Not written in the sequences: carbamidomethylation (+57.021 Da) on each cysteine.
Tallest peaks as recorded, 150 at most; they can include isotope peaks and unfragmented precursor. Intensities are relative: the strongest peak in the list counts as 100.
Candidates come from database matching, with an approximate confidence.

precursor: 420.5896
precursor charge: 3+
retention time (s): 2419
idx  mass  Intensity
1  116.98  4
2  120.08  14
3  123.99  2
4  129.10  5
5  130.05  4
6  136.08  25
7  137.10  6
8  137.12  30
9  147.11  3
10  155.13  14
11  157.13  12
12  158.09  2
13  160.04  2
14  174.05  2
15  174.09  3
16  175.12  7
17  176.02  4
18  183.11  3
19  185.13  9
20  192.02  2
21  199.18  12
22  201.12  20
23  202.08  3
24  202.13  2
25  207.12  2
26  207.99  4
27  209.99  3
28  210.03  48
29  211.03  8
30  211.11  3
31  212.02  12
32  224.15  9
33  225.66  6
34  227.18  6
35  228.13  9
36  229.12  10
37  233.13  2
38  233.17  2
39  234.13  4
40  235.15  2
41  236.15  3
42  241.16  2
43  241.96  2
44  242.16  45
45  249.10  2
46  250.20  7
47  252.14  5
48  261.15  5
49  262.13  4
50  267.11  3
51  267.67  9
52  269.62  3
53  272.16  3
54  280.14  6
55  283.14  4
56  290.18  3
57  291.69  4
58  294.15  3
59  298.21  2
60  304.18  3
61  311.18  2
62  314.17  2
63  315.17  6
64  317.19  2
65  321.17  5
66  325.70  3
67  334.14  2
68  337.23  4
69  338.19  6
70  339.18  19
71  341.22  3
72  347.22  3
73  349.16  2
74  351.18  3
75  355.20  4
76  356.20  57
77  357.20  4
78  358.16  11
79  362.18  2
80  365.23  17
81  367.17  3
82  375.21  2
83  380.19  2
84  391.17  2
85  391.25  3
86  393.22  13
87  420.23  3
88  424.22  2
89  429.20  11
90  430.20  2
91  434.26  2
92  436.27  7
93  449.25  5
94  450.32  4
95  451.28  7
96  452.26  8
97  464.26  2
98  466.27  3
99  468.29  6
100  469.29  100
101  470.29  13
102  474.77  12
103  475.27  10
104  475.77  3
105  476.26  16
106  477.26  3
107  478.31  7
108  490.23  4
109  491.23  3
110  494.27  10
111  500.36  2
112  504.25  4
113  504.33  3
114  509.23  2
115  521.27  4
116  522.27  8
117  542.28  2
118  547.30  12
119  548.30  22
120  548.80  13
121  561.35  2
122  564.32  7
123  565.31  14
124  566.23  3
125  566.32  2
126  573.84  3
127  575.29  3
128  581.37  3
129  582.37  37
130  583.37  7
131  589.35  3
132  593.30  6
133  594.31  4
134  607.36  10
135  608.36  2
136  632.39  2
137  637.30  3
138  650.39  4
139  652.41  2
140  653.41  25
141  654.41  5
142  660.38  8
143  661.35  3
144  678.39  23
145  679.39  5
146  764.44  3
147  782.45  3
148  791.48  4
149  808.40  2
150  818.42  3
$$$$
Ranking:
1) LK[+8.0142]DLEALLNSK[+8.0142] (99%)
Matched intensity: 56%
Species: Homo sapiens
Neutral mass: 1258.747 Da
Fragment assignments:
  137.12 y1-H2O
  155.13 y1
  157.13 int. AL-CO
  174.09 int. NS-CO
  185.13 int. AL
  199.18 int. LL-CO
  201.12 int. DL-CO
  202.08 int. NS
  202.13 int. DL-CO M+1
  224.15 y2-H2O
  227.18 int. LL
  228.13 int. LN
  229.12 int. DL
  235.15 y4++
  242.16 y2
  250.20 b2
  252.14 int. K[+8.0142]D
  291.69 y5++
  298.21 int. ALL
  304.18 b5++
  314.17 int. LEA
  315.17 int. LNS
  337.23 a3
  338.19 y3-H2O
  339.18 y3-NH3
  341.22 int. LLN
  347.22 b3-H2O
  356.20 y3
  357.20 y3 M+1
  358.16 int. DLE
  365.23 b3
  429.20 int. DLEA
  430.20 int. DLEA M+1
  450.32 a4
  451.28 y4-H2O
  452.26 y4-NH3
  469.29 y4
  470.29 y4 M+1
  478.31 b4
  494.27 int. K[+8.0142]DLE
  573.84 y10++
  582.37 y5
  583.37 y5 M+1
  589.35 b5-H2O
  607.36 b5
  608.36 b5 M+1
  650.39 a6
  653.41 y6
  654.41 y6 M+1
  660.38 b6-H2O
  678.39 b6
  764.44 y7-H2O
  782.45 y7
  791.48 b7

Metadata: Derived from Homo sapiens. Sample conditions: strain: PC-3; material: cells; extract: streptavidin pull-down of APEX-biotinylated proteins; silac mix: light empty-vector APEX control and heavy APEX-G3BP1. The protein sample was treated with trypsin for digestion. Acquired on Orbitrap Fusion Lumos with HCD.